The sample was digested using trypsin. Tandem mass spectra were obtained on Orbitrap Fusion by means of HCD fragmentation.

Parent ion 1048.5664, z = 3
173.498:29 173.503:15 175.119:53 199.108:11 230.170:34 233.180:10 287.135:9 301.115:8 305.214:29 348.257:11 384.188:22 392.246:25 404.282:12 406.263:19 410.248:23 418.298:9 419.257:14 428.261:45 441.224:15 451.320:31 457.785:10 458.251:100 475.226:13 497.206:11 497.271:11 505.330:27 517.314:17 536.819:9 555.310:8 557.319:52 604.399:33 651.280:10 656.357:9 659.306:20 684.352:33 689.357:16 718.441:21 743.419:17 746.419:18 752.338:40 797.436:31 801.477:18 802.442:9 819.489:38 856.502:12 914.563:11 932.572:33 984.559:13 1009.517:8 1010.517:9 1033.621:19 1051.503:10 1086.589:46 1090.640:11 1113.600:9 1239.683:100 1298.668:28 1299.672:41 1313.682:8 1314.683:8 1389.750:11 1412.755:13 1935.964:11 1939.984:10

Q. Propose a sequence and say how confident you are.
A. [TMTpro]-TVVNTITGSTNVGDQLPTGQLSVVPWR
Confidence: very strong, 99%
Other candidates: none

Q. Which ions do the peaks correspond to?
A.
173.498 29 n/a
173.503 15 n/a
175.119 53 y1
199.108 11 PT internal
230.170 34 n/a
233.180 10 n/a
287.135 9 TGQ internal
301.115 8 GDQ internal
305.214 29 cleaved tag
348.257 11 n/a
384.188 22 PTGQ internal
392.246 25 n/a
404.282 12 n/a
406.263 19 b1
410.248 23 n/a
418.298 9 n/a
419.257 14 n/a
428.261 45 n/a
441.224 15 y3-NH3
451.320 31 n/a
457.785 10 n/a
458.251 100 y3
475.226 13 n/a
497.206 11 n/a
497.271 11 PTGQL internal
505.330 27 b2
517.314 17 n/a
536.819 9 n/a
555.310 8 n/a
557.319 52 y4
604.399 33 b3
651.280 10 n/a
656.357 9 n/a
659.306 20 n/a
684.352 33 n/a
689.357 16 n/a
718.441 21 b4
743.419 17 y6
746.419 18 n/a
752.338 40 n/a
797.436 31 n/a
801.477 18 b5-H2O
802.442 9 n/a
819.489 38 b5
856.502 12 y7
914.563 11 b6-H2O
932.572 33 b6
984.559 13 y8
1009.517 8 n/a
1010.517 9 n/a
1033.621 19 b7
1051.503 10 n/a
1086.589 46 n/a
1090.640 11 b8
1113.600 9 n/a
1239.683 100 y11
1298.668 28 n/a
1299.672 41 n/a
1313.682 8 n/a
1314.683 8 n/a
1389.750 11 n/a
1412.755 13 n/a
1935.964 11 n/a
1939.984 10 n/a

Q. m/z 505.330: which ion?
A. The ion b2 gives the peak at m/z 505.330; it corresponds to the first 2 residues (TV), charge 1+.

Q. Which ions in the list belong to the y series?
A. y1, y3, y4, y6, y7, y8 and y11.

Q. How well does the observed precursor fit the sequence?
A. Error -5.5 ppm vs. calculated m/z 1048.5722.

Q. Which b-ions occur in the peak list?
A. b1, b2, b3, b4, b5, b6, b7 and b8.